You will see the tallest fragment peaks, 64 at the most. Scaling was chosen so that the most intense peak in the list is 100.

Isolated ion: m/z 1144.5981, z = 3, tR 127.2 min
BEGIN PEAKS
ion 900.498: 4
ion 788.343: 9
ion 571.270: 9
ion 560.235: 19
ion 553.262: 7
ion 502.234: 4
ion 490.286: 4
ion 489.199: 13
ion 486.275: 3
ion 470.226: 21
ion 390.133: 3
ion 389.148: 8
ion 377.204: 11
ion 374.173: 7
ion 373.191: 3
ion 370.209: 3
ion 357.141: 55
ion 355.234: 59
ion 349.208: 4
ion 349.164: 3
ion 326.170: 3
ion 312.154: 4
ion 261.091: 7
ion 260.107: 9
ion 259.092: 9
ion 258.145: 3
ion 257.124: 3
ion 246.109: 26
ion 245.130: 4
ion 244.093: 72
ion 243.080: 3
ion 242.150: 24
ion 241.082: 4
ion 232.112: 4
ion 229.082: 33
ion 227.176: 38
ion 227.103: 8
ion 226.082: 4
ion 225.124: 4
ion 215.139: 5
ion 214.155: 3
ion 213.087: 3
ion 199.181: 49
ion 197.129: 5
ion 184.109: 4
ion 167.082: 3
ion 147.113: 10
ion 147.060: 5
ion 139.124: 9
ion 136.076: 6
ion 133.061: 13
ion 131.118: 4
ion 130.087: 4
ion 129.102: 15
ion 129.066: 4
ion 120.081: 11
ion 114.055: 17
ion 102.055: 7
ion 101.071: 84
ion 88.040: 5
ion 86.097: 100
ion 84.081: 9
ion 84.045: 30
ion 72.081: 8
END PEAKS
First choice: ILQMEEEYIQQLC(+71.04)EDIIQLKPDVVITEK
Confidence: 0.90
Matched intensity: 51%; Bond coverage: 7 of 27; From protein: T-complex protein 1 subunit gamma (CCT3, P49368); Protein positions: 267-294; Residues the ladder does not order: E5-K20, P21-V24, T26-E27
Ion assignments:
* 147.113 = y1+
* 377.204 = y3+
* 490.286 = y4+
* 900.498 = y8+
* 227.176 = b2+
* 355.234 = b3+
* 486.275 = b4+
* 129.102 = y1-H2O+
* 130.087 = y1-NH3+
* 258.145 = y2-H2O+
* 199.181 = a2+
* 312.154 = int PDV
* 370.209 = int IQQ
* 373.191 = int LQM
* 389.148 = int QME
* 390.133 = int MEE
* 502.234 = int LQME
* 72.081 = V immonium
* 84.045 = E-H2O immonium
* 84.081 = K-NH3 immonium
* 86.097 = L/I immonium
* 88.040 = D immonium
* 101.071 = Q immonium
* 102.055 = E immonium
* 136.076 = Y immonium

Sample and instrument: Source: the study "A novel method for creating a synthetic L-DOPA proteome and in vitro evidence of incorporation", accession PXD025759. Taxon: Homo sapiens. The peptides result from digestion with trypsin. Spectra from Q Exactive.